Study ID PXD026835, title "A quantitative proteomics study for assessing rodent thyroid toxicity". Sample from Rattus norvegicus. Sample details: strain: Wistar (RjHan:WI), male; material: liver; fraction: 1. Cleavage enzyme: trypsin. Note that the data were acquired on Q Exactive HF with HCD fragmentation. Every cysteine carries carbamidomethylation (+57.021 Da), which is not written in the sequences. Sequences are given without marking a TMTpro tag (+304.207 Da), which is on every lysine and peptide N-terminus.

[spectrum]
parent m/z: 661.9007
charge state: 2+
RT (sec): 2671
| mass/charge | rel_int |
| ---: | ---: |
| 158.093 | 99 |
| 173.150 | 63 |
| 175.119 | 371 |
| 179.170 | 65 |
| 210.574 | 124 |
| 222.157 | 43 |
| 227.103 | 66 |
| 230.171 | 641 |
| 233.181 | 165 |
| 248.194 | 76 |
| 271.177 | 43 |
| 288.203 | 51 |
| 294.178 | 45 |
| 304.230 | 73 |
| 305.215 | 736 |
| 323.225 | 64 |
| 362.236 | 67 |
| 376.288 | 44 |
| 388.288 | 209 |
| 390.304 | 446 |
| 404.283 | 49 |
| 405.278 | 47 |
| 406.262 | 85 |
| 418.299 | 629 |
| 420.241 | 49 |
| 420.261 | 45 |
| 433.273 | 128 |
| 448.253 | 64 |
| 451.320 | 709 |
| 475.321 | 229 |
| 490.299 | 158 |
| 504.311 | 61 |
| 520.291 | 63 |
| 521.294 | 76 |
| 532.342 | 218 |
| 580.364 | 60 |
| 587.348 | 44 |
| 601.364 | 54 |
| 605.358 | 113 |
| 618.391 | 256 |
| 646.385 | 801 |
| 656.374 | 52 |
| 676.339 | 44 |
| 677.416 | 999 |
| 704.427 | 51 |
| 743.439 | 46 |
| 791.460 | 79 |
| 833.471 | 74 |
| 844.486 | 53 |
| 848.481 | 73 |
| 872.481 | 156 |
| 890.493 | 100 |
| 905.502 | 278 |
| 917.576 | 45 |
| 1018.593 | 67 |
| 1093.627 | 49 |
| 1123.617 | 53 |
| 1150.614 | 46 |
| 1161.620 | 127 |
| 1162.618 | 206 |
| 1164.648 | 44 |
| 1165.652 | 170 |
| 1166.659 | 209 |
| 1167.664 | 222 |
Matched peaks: 451.320: y1 +K; 580.364: y2 +E; 677.416: y3 +P; 791.460: y4 +N; 848.481: y5 +G; 905.502: y6 +G; 418.299: b1 +L; 475.321: b2 +G; 532.342: b3 +G; 646.385: b4 +N; 743.439: b5 +P; 872.481: b6 +E; 390.304: a1; 618.391: a4; 844.486: a6; 227.103: int. PE; 305.215: tag ion
First choice: LGGNPEK
Assignment confidence: 99%
Modified residues: only the fixed ones | Monoisotopic mass: 1321.7851 Da | Intensity explained: 55% | Bonds covered: 6 of 6 | Protein: Cytoplasmic aconitate hydratase (Aco1, Q63270) | Location: 107-113 | Species: Rattus norvegicus | Observed mass: 1321.787 Da
Probable co-eluting peptide: QATVETTLR/2 at m/z 661.89, with 175.119: y1; 288.203: y2; 490.299: y4; 504.311: b2; 605.358: b3; 704.427: b4; 833.471: b5; 890.493: y8